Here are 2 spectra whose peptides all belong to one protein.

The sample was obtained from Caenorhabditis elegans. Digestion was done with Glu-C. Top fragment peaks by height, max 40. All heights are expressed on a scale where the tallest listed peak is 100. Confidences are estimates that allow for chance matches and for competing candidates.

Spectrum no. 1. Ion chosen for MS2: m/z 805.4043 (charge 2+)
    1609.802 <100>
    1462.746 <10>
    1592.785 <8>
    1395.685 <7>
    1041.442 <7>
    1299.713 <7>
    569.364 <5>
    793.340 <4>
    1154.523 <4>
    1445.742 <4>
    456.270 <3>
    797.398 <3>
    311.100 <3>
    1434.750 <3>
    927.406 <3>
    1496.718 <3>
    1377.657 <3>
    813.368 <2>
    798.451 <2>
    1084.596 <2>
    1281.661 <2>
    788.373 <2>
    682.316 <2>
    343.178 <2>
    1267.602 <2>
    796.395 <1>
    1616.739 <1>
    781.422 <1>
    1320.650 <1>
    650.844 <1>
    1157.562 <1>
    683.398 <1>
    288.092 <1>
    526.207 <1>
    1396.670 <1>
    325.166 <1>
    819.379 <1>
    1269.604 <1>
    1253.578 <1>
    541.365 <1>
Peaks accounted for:
526.207 → y4
569.364 → b5
682.316 → y5
683.398 → b6
796.395 → prec-H2O++
813.368 → y6
927.406 → y7
1041.442 → y8
1084.596 → b9
1154.523 → y9
1267.602 → y10
1281.661 → b11-H2O
1377.657 → y11-H2O
1395.685 → y11
1434.750 → a12
1445.742 → b12-NH3
1462.746 → b12
1496.718 → y12
1609.802 → prec
Best candidate: LTQLLNNMRSQYE (99%)

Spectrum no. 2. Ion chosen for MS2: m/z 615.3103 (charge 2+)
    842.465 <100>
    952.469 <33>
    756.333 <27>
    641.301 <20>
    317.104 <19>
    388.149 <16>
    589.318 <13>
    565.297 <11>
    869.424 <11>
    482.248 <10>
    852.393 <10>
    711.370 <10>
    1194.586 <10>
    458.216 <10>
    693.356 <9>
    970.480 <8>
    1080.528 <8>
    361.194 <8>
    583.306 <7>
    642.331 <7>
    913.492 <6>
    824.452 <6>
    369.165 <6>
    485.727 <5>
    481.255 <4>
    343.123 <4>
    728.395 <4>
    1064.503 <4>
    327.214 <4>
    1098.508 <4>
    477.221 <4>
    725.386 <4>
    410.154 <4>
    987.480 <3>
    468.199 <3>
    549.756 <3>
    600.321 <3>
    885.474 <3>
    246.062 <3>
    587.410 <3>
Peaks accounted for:
468.199 → b5-NH3
583.306 → int(PGVDLT)
589.318 → y5
641.301 → b7
728.395 → y7-NH3
756.333 → b8
824.452 → y8-H2O
842.465 → y8
852.393 → b9-NH3
869.424 → b9
913.492 → y9
952.469 → b10-H2O
970.480 → b10
1080.528 → b11-H2O
1098.508 → b11
Best candidate: MNAAPGVDLTQL (99%)

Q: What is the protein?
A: Keratin, type I cytoskeletal 10 (KRT10, P13645, Homo sapiens).

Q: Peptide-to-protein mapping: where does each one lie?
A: MNAAPGVDLTQL (306-317), LTQLLNNMRSQYE (314-326).

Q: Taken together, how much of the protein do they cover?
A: Coverage 4% (21/584 residues).